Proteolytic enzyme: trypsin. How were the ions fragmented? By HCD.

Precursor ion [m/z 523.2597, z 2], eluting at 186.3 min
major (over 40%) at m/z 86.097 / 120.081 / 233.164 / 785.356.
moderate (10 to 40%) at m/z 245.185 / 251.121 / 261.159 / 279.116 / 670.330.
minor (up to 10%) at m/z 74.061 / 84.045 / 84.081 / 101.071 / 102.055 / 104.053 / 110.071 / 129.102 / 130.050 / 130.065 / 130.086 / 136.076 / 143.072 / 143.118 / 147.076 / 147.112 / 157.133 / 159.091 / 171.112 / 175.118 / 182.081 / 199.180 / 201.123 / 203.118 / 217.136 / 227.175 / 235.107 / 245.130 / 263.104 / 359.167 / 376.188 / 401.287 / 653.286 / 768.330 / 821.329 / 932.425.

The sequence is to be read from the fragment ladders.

The precursor, m/z 523.2597 with charge state 2+, has neutral mass 1044.505 Da.

Beginning at water plus a proton (19.018), read the y ions from the C-terminus:
y1 175.118: +156.100 = R
y 785.356: +610.238 = a stretch of undetermined residues
y 932.425: +147.069 = F
From the last y ion up to MH+: 113.09 = L/I

b fragments, read from the N-terminus, starting with one proton (1.007):
b2 261.159: +260.152 = tentatively F + L/I, order unknown
b3 376.188: +115.029 = D
b5 670.330: +294.142 = perhaps F + F
What is left from the last b ion to MH+ less water: 357.17 = a stretch of undetermined residues

Joining the ladders at b 670.330 and y 175.118: 201.07 = tentatively N + S, order unknown

Partial sequence: LFD<294.142><201.07>R. L stands for leucine or isoleucine, which have the same mass.

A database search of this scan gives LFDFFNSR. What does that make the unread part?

The gap of 294.142 is FF, calculated 294.137.
The gap of 201.07 is NS, calculated 201.075.
The peptide's calculated mass is 1044.503 Da.

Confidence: 0.98
Fragment assignments: 175.118 (y1+); 785.356 (y6+); 932.425 (y7+); 261.159 (b2+); 376.188 (b3+); 670.330 (b5+); 359.167 (y3-NH3+); 768.330 (y6-NH3+); 233.164 (a2+); 235.107 (internal FD-CO); 263.104 (internal FD); 86.097 (imm(L/I)); 120.081 (imm(F))